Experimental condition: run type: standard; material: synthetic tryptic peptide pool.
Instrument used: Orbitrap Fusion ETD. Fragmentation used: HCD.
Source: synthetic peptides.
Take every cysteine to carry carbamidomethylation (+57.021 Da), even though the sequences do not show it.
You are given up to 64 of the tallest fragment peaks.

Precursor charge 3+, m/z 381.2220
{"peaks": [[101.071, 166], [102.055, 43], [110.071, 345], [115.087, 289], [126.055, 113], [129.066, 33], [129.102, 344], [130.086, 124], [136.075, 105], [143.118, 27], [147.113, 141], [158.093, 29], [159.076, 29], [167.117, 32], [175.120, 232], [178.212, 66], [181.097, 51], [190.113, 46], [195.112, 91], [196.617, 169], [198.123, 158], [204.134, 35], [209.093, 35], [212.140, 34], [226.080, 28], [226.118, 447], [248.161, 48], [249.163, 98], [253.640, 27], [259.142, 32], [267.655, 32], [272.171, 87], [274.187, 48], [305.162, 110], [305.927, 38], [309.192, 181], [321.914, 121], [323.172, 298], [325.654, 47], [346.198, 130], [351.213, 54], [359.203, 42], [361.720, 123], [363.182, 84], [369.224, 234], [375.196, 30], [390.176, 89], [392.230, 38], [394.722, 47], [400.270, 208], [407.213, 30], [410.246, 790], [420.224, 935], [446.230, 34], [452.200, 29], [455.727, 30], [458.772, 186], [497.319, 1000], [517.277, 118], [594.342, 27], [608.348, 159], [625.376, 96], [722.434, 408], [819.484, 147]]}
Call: QPPPPQPPRK
Probability correct: 0.99
Monoisotopic mass: 1140.6404 Da
Matched intensity: 67%
Bonds covered: 7 of 9
Cleavage: one end was not made by the enzyme
Ion assignments: 101.071 a1 | 129.102 y1-18 | 130.086 y1-17 | 147.113 y1 | 167.117 internal PP-28 | 195.112 internal PP | 198.123 a2 | 209.093 b2-17 | 226.118 b2 | 249.163 y4^2 | 305.162 b3-18 | 323.172 b3 | 351.213 internal PPR | 361.720 y6^2 | 392.230 a4 | 400.270 y3 | 410.246 y7^2 | 420.224 b4 | 458.772 y8^2 | 497.319 y4 | 517.277 b5 | 608.348 y5-17 | 625.376 y5 | 722.434 y6 | 819.484 y7